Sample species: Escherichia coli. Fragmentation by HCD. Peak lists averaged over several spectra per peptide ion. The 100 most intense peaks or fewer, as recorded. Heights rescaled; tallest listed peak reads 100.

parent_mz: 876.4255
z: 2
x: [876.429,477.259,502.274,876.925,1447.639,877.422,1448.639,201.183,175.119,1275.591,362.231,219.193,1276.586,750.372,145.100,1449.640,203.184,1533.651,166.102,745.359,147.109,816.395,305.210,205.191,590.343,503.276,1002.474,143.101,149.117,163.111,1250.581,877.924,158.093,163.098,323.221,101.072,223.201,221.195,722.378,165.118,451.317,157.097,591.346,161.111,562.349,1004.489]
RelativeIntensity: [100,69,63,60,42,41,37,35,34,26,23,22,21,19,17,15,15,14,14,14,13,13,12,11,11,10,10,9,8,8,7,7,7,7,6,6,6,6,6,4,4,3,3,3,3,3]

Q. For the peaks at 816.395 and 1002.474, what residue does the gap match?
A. They sit 186.079 apart, and that matches tryptophan (W) (residue mass 186.079).

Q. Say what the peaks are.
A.
  101.07 imm Q
  158.09 y1-17
  175.12 y1
  305.21 tag ion
  362.23 b1
  477.26 b2
  502.27 y4
  503.28 y4 isotope
  562.35 a3
  590.34 b3
  591.35 b3 isotope
  722.38 a4
  745.36 y7
  750.37 b4
  816.40 y8
  876.43 precursor^2+
  876.93 precursor^2+ isotope
  877.42 precursor^2+ 2nd isotope
  877.92 precursor^2+ 3rd isotope
  1002.47 y9
  1250.58 b9
  1275.59 y11
  1276.59 y11 isotope

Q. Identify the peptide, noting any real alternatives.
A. [iTRAQ8plex]-GDLC[Carbamidomethyl]WAAGDQQAR
How sure: near certain

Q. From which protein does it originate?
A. Pyruvate dehydrogenase E1 component (aceE, P0AFG8), residues 609 to 621.

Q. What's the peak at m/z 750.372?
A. The signal at m/z 750.372 is annotated b4: the first 4 residues (GDLC), charge 1+.

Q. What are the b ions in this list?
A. b1, b2, b3, b4 and b9.